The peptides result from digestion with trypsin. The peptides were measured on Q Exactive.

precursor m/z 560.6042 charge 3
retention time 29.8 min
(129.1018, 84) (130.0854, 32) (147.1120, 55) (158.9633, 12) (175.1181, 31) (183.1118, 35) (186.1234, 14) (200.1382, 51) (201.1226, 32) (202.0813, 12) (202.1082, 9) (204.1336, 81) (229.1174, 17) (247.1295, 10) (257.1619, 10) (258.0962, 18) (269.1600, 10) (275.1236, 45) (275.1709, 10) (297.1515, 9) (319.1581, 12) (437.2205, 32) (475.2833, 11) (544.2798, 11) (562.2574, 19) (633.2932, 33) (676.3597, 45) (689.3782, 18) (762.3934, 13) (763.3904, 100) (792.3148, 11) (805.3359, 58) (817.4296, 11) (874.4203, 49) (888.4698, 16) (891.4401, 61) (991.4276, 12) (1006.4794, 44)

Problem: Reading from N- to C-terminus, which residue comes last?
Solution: Lysine (K)

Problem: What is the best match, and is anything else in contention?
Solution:
  HHTSAEEAQKLEDGK (0.99)

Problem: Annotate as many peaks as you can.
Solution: 147.1120 y1 | 204.1336 y2 | 319.1581 y3 | 689.3782 y6 | 817.4296 y7 | 888.4698 y8 | 275.1236 b2 | 792.3148 b7 | 991.4276 b9 | 129.1018 y1-H2O | 130.0854 y1-NH3 | 186.1234 y2-H2O | 247.1295 a2
Another precursor seems to contribute: GGSLGDAGGASDR, charge 2, m/z 560.25; its peaks: 175.1181 y1 | 202.0813 b3 | 562.2574 y6 | 633.2932 y7 | 805.3359 y9